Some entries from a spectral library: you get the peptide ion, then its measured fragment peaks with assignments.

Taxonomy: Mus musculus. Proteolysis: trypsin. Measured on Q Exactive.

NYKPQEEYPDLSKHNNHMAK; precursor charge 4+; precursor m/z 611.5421
```
175.1190 : 4%
213.0867 : 5% [PD internal]
226.1180 : 3% [PQ internal]
250.1192 : 3% [a2]
328.1861 : 5%
349.1909 : 4% [y3]
351.2219 : 5%
355.0703 : 7%
355.1621 : 6% [PQE internal]
356.0689 : 4%
399.2247 : 5%
421.2166 : 11%
464.5657 : 4% [y12 3+]
464.9027 : 7%
484.2022 : 11% [PQEE internal]
490.2504 : 3% [y8 2+]
517.2509 : 3%
522.2567 : 3%
533.7639 : 5% [y9 2+]
541.3029 : 3% [PDLSK internal]
549.7780 : 12%
578.6811 : 3%
579.7671 : 3%
587.7758 : 7%
590.3077 : 21% [y10 2+]
597.2912 : 3%
606.6860 : 4%
623.2971 : 6%
623.7947 : 10%
625.8733 : 4%
639.3109 : 4% [y11-NH3 2+]
647.8190 : 18% [y11 2+]
660.3483 : 4%
674.8868 : 3%
678.8331 : 3%
682.8909 : 21%
687.3337 : 4% [y12-H2O 2+]
687.8379 : 23% [y12-NH3 2+]
696.3468 : 82% [y12 2+]
705.8124 : 3%
714.3377 : 11% [y6]
737.9108 : 6%
738.4121 : 16%
746.9196 : 30%
760.3597 : 11% [b6]
775.3676 : 4%
778.3903 : 4%
785.3522 : 4%
794.9523 : 10%
803.4648 : 100%
833.3877 : 9% [y14-H2O 2+]
851.3932 : 37% [y7]
889.4062 : 37% [b7]
947.4635 : 4%
955.5052 : 4%
962.4641 : 5% [y8-NH3]
980.5042 : 8%
994.4677 : 33%
1019.4826 : 5% [y17 2+]
1043.4994 : 8%
1066.5157 : 22% [y9]
1174.5387 : 10%
1338.6655 : 7%
1391.6879 : 10% [y12]
```
Confidence in the match: 0.99

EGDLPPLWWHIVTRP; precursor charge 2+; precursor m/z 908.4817
```
227.1025 : 1%
284.0882 : 3% [b3-H2O]
302.0976 : 4% [b3]
308.1965 : 2% [LPP internal]
397.1930 : 1%
399.1506 : 3%
472.2907 : 4% [y4]
486.2372 : 1%
494.2780 : 2% [PPLW internal]
585.3738 : 4% [y5]
604.8449 : 2%
633.3296 : 1%
643.8635 : 5% [y10-H2O 2+]
644.3779 : 1%
652.8669 : 13% [y10 2+]
652.8708 : 2%
701.3945 : 58% [y11 2+]
722.4331 : 14% [y6]
795.3703 : 3%
817.4179 : 3% [PPLWWH internal]
833.2325 : 1%
862.4562 : 2%
1094.5885 : 31% [y8]
1207.6738 : 14% [y9]
1304.7275 : 100% [y10]
1359.7032 : 5%
1401.7777 : 94% [y11]
```
Confidence in the match: 0.99

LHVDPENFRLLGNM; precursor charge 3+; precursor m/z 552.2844
```
120.0806 : 5% [imm F]
129.1023 : 4%
133.0317 : 2%
150.0583 : 3% [y1]
159.0909 : 2%
166.0611 : 4%
178.1344 : 2%
183.1490 : 2%
185.1647 : 2%
197.1282 : 2%
209.1402 : 3%
210.0877 : 6%
211.1439 : 2%
223.1556 : 6% [a2]
226.1190 : 2%
234.1234 : 7%
237.1353 : 2%
251.1504 : 31% [b2]
267.1161 : 3%
284.1424 : 15%
334.1534 : 2%
335.6782 : 2%
339.2029 : 4%
350.2194 : 14% [b3]
352.1618 : 6% [HVD internal]
380.1565 : 3%
397.2268 : 44%
439.2727 : 5%
462.2450 : 2%
465.2455 : 20% [b4]
477.2116 : 2%
498.2425 : 2%
503.3112 : 2%
534.3095 : 5%
554.7812 : 3% [b9 2+]
562.2984 : 6% [b5]
611.3171 : 4% [b10 2+]
644.3176 : 10% [y11-H2O 2+]
662.3460 : 3%
686.3653 : 11% [y6-NH3]
691.3450 : 3% [b6]
696.8671 : 9%
697.0822 : 3%
703.3976 : 3% [y6]
729.4146 : 3%
757.4051 : 6% [PENFRL internal]
816.1639 : 7%
833.4350 : 9% [y7-NH3]
842.4891 : 13%
858.4221 : 7%
870.4831 : 9%
927.5031 : 14%
944.5266 : 8%
947.4778 : 25% [y8-NH3]
985.5103 : 8%
1013.5472 : 16%
1041.5405 : 100%
1042.5267 : 32%
1049.5493 : 10%
1067.5551 : 29%
1156.5667 : 25%
1182.5750 : 8%
1255.6368 : 20%
1281.6345 : 8%
```
Confidence in the match: 0.99

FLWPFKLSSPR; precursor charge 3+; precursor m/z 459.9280
```
120.0809 : 19% [imm F]
129.1024 : 5%
130.0649 : 2%
132.0809 : 1%
133.0859 : 2%
141.1025 : 2%
159.0918 : 15% [imm W]
170.0595 : 3%
175.1192 : 2% [y1]
217.1338 : 10% [PF-CO internal]
227.1181 : 1%
233.1652 : 17% [a2]
239.1089 : 2%
245.1290 : 7% [PF internal]
247.0744 : 4%
255.1377 : 7%
256.1455 : 1% [WP-CO internal]
261.1608 : 4% [b2]
272.1732 : 5% [y2]
276.1694 : 2% [FK internal]
284.1406 : 1% [WP internal]
296.1256 : 1%
299.0623 : 1%
319.1117 : 2%
344.2113 : 5% [y6 2+]
359.2035 : 6% [y3]
362.1482 : 6%
373.2217 : 2% [PFK internal]
389.2551 : 2% [FKL internal]
411.2069 : 2%
417.7443 : 5% [y7 2+]
446.2362 : 41% [y4]
466.2718 : 43% [y8 2+]
472.2625 : 2%
486.3084 : 4% [PFKL internal]
550.3013 : 7% [y9-H2O 2+]
550.7874 : 1%
559.3193 : 87% [y5]
687.4139 : 90% [y6]
764.6495 : 5%
789.4835 : 5%
834.4844 : 96% [y7]
846.4846 : 10%
873.0223 : 5%
931.5353 : 100% [y8]
956.0664 : 6%
```
Confidence in the match: 0.99